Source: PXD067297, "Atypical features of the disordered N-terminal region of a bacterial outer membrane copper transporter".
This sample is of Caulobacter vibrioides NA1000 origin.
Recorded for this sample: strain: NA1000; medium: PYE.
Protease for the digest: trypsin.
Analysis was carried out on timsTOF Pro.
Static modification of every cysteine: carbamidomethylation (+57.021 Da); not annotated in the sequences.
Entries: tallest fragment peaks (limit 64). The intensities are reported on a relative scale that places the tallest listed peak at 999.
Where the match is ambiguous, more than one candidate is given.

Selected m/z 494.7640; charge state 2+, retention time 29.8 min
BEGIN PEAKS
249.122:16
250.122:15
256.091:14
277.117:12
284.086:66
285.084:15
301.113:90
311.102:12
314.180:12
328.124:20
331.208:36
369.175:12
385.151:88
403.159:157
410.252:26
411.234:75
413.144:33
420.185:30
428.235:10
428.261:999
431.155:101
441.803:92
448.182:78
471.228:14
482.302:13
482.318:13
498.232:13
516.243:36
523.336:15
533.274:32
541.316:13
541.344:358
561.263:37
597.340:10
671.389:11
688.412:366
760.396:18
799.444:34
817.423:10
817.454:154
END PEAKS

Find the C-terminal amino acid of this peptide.
Arginine, i.e. R.

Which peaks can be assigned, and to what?
y3 (331.208), y4 (428.261), y5 (541.344), y6 (688.412), y7 (817.454), b3 (301.113), b4 (448.182), b5 (561.263), y3-NH3 (314.180), y4-H2O (410.252), y4-NH3 (411.234), y6-NH3 (671.389), y7-H2O (799.444), b3-NH3 (284.086), b4-NH3 (431.155), a4 (420.185), a5 (533.274), internal EF-CO (249.122), internal EF (277.117)

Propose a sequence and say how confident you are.
GNEFIPVGR (99%)

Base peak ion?
The peak at m/z 428.261 is y4: the last 4 residues (PVGR), charge 1+.

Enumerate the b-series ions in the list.
b3, b4 and b5.

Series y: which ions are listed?
y3, y4, y5, y6 and y7.

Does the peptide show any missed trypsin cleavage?
No.